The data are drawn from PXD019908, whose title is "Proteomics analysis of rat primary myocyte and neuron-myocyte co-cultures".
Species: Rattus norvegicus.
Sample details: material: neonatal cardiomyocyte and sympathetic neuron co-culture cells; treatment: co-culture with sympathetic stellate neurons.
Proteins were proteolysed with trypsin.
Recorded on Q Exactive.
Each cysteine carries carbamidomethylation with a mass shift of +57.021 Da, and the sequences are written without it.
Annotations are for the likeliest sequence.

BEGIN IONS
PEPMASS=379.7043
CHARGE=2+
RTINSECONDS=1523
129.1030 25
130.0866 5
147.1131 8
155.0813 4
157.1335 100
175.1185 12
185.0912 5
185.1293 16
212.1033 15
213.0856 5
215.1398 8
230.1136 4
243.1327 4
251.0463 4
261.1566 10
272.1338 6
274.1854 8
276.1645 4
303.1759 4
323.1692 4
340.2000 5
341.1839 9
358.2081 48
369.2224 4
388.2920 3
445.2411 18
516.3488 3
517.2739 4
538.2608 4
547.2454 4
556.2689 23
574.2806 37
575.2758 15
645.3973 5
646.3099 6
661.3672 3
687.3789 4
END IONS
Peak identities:
147.1131  y1+
261.1566  y2+
358.2081  y3+
445.2411  y4+
574.2806  y5+
687.3789  y6+
185.1293  b2+
129.1030  y1-H2O+
130.0866  y1-NH3+
340.2000  y3-H2O+
341.1839  y3-NH3+
556.2689  y5-H2O+
157.1335  a2+
185.0912  internal-SP
212.1033  internal-PN
215.1398  internal-IE-CO
243.1327  internal-IE
Ranked matches:
#1 AIESPNK (confidence 99%)
Modifications: none; Chemical formula: C32H55N9O12; Calculated monoisotopic mass: 757.3970 Da; Mass error: -3.9 ppm; Matched intensity: 76%; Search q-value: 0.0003; Precursor neutral mass: 757.394 Da